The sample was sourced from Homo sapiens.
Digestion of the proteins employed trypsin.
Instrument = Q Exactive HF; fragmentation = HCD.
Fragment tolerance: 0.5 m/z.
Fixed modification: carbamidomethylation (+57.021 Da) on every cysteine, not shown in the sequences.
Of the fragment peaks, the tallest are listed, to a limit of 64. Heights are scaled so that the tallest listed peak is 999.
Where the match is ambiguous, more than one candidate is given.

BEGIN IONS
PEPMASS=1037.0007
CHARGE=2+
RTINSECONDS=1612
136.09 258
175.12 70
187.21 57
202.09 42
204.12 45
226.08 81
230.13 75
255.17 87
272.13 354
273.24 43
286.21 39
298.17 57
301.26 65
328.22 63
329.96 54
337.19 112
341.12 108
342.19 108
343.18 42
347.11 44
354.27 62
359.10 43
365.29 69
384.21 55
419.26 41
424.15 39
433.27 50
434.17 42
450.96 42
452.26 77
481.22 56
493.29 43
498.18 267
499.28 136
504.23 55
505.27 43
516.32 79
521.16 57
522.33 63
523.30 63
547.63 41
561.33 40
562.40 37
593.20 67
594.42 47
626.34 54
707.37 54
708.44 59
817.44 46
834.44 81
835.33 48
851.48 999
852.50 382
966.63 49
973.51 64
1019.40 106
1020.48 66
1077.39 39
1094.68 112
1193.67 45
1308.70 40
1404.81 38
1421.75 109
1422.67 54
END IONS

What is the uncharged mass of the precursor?
The neutral mass is 2071.987 Da, from (m/z − 1.00728) × 2.

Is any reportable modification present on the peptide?
Modifications to report: none.

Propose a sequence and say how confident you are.
SGGYSSINNVQDPQKPEPR - near certain

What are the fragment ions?
851.48 y7
852.50 y7 M+1
272.13 y2
498.18 y4
136.09 immonium Y
1094.68 y9
337.19 a4
1421.75 y12
255.17 y2-NH3
834.44 y7-NH3
452.26 b5
175.12 y1
365.29 b4
521.16 b6-H2O
481.22 y4-NH3
384.21 y3-NH3
626.34 y5
1422.67 y12 M+1
966.63 y8
835.33 y7-NH3 M+1
1193.67 y10
347.11 b4-H2O
202.09 b3
424.15 a5
1404.81 y12-NH3

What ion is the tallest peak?
You are looking at y7 at m/z 851.48, which corresponds to the last 7 residues (PQKPEPR), charge 1+.

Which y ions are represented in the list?
y1, y2, y4, y5, y7, y8, y9, y10 and y12.

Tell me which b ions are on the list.
b3, b4 and b5.

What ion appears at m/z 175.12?
The ion at m/z 175.12 is y1, corresponding to the last residue (R), charge 1+.